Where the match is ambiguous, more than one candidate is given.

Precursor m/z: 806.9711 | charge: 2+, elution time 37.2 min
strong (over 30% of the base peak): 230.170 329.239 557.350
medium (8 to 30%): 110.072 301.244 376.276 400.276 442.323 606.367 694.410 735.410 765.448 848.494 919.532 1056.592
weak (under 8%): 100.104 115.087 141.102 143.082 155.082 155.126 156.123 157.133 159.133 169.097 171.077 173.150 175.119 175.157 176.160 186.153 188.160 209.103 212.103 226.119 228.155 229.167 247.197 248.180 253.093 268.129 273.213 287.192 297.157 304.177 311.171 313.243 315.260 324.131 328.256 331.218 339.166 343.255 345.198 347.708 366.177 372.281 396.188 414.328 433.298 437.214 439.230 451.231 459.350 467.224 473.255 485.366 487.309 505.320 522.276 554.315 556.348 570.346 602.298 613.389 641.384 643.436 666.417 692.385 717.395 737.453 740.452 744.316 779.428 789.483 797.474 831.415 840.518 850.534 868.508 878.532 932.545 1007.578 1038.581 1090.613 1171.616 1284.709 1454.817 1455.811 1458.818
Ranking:
- [TMT6plex]-VIDHAIETEK[TMT6plex], high
PTMs: a TMT 6/10/11-plex tag on the N-terminus and a TMT 6/10/11-plex tag on K10
Monoisotopic mass: 1611.9238 Da
Explained intensity: 68%
Backbone bonds with an ion: 9 of 9
Source protein: Spectrin beta chain, erythrocytic (Sptb, P15508)
Observed mass: 1611.928 Da
Assignments: y1 = 376.28; y2 = 505.32; y3 = 606.37; y4 = 735.41; y5 = 848.49; y6 = 919.53; y7 = 1056.59; y8 = 1171.62; y9 = 1284.71; b1 = 329.24; b2 = 442.32; b3 = 557.35; b4 = 694.41; b5 = 765.45; b6 = 878.53; b7 = 1007.58; y2-H2O = 487.31; y4-H2O = 717.40; y7-H2O = 1038.58; b8-H2O = 1090.61; a1 = 301.24; a2 = 414.33; a4 = 666.42; a5 = 737.45; a6 = 850.53; internal-HA = 209.10; internal-DH = 253.09; internal-DHA = 324.13; internal-IDH = 366.18; internal-IDHA = 437.21; internal-HAIE = 451.23; Imm-H = 110.07; whole tag = 230.17

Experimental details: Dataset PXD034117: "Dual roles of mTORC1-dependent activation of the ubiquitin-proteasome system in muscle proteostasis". The biological source of the sample is Mus musculus. Recorded for this sample: material: skeletal muscle. Protein digestion was performed with trypsin. Recorded on Q Exactive HF.